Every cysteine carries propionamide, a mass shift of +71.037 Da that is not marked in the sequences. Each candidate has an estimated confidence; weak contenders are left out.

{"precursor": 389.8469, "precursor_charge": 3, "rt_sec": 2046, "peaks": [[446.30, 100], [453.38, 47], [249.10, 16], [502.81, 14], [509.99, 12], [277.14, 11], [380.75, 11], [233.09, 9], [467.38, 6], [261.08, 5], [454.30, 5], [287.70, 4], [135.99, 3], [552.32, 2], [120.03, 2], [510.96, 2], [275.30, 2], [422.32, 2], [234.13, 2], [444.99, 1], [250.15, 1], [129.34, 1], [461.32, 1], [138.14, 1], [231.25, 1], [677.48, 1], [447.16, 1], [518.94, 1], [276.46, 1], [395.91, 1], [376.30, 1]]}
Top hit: YLMGEFHDR
Match confidence: confident, 98%
Modifications: none
Formula: C52H74N14O15S
Precursor mass error: +0.8 ppm
Explained intensity: 62%
Bonds covered: 5 of 8
Observed mass: 1166.519 Da
Order taken from the database: F6-R9
Matched peaks: y7++ (446.30), a2+ (249.10), y8++ (502.81), b2+ (277.14), y6++ (380.75), b4++ (233.09), y4++ (287.70), immonium F (120.03)

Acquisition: The proteins were cleaved with trypsin. Peptides were fragmented with CID and the spectra were recorded on LTQ Orbitrap Velos. The fragment scans are low resolution (about ±0.5 m/z).